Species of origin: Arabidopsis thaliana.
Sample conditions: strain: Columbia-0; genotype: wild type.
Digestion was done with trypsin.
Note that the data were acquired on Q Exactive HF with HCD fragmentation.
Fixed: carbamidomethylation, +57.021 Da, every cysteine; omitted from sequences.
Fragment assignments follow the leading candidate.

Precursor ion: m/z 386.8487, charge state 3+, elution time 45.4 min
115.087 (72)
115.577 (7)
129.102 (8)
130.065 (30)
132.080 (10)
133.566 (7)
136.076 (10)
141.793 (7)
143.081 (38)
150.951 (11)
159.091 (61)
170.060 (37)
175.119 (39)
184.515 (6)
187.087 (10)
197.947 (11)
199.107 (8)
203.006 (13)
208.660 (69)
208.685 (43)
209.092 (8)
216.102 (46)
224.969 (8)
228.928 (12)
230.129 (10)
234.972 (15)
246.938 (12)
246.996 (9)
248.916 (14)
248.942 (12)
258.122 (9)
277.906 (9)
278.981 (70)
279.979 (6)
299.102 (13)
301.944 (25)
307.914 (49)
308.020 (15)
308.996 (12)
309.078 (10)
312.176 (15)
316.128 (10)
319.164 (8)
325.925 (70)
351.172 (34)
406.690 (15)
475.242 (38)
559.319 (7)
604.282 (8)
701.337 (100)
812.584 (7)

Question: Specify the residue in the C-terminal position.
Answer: Arginine, R.

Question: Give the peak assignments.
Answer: y5 701.34, a2 115.09, immonium W 159.09, y1 175.12, b2 143.08, y3 475.24, y5^2 351.17, y6-H2O^2 406.69, y2 312.18, immonium Y 136.08, y4 604.28

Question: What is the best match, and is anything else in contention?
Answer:
1. AAWEPEYHR (0.99)

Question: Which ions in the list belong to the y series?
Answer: y1, y2, y3, y4 and y5.

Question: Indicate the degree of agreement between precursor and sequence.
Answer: The calculated m/z equals 386.8491; accordingly, the error equals -1.0 ppm.

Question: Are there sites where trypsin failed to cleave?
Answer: None.

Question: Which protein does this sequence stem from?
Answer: Myb/SANT-like DNA-binding domain protein (At3g11290, Q0WRG4), residues 5 to 13; the same sequence is also encoded elsewhere (other genes: 3).